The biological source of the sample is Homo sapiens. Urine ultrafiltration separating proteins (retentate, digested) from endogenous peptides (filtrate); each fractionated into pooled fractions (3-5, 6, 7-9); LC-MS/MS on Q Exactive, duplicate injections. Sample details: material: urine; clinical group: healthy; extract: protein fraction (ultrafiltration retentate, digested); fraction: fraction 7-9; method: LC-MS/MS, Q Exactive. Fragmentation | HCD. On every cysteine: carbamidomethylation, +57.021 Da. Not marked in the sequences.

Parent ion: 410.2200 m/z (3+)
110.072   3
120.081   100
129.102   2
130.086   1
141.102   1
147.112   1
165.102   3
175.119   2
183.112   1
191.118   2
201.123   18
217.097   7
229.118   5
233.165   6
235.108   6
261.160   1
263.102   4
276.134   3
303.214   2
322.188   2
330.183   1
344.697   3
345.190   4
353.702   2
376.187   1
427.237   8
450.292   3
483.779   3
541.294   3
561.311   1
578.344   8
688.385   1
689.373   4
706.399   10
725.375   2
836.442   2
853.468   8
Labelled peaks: 147.112: y(1) | 303.214: y(2) | 578.344: y(4) | 706.399: y(5) | 353.702: y(5)++ | 853.468: y(6) | 427.237: y(6)++ | 483.779: y(7)++ | 541.294: y(8)++ | 263.102: b(2) | 376.187: b(3) | 129.102: y(1)-H2O | 130.086: y(1)-NH3 | 561.311: y(4)-NH3 | 689.373: y(5)-NH3 | 345.190: y(5)-NH3++ | 836.442: y(6)-NH3 | 235.108: a(2) | 201.123: int. DL-CO | 229.118: int. DL | 233.165: int. LF-CO | 261.160: int. LF | 276.134: int. FQ | 120.081: Imm-F
Possible peptides:
- FDLFQQFRK, probability 0.99
PTMs: none
Formula: C59H85N15O14
Calculated mass: 1227.6400 Da